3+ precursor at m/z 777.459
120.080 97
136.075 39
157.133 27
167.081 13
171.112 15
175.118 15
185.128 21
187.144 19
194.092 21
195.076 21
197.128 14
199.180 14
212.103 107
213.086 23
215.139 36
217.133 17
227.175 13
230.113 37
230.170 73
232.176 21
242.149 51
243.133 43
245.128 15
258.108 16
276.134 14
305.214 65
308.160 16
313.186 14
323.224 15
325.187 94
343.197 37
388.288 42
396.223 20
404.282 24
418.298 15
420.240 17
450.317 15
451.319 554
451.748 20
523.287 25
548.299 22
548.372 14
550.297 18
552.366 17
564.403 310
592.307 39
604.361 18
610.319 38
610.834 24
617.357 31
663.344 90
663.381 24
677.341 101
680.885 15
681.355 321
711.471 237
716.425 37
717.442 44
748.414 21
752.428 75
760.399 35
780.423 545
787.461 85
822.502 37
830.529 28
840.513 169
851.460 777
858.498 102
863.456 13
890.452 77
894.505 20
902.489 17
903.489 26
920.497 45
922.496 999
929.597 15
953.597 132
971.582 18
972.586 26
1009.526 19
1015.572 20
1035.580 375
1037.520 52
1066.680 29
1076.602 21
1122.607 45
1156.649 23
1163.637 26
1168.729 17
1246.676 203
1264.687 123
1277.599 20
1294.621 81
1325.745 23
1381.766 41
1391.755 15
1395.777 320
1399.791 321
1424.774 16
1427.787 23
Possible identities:
#1 [TMTpro]-M[Oxidation]ASAVAAIQTLLEFLK[TMTpro] (secure, 99%)
Theoretical neutral mass: 2329.3576 Da
Explained intensity: 74%
Bond coverage: 14 of 15
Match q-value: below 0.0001
From protein: Translation initiation factor eIF2B subunit alpha (Eif2b1, Q99LC8)
Protein positions: 20-35
Organism: Mus musculus
Neutral mass: 2329.355 Da
Order not shown by the fragments: M1-A2
Annotation:
451.319: y1
564.403: y2
711.471: y3
840.513: y4
953.597: y5
1066.680: y6
523.287: b2
610.319: b3
681.355: b4
780.423: b5
851.460: b6
922.496: b7
1035.580: b8
1163.637: b9
1264.687: b10
822.502: y4-H2O
592.307: b3-H2O
617.357: b4-CH4SO
663.344: b4-H2O
716.425: b5-CH4SO
787.461: b6-CH4SO
858.498: b7-CH4SO
971.582: b8-CH4SO
1246.676: b10-H2O
752.428: a5
894.505: a7
157.133: internal AI-CO
171.112: internal AV
185.128: internal AI
187.144: internal TL-CO
197.128: internal TL-H2O
199.180: internal LL-CO
212.103: internal QT-H2O
215.139: internal TL
227.175: internal LL
230.113: internal QT
242.149: internal IQ
243.133: internal LE
313.186: internal AIQ
325.187: internal IQT-H2O
343.197: internal IQT
120.080: imm F
305.214: cleaved tag

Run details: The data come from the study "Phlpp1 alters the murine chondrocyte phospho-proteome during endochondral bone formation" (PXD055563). Sample organism: Mus musculus. Experimental condition: material: chondrocytes; extract: total protein (unenriched); fraction: 09. Peptides were produced with trypsin as the protease. Analysis was carried out on Orbitrap Fusion Lumos.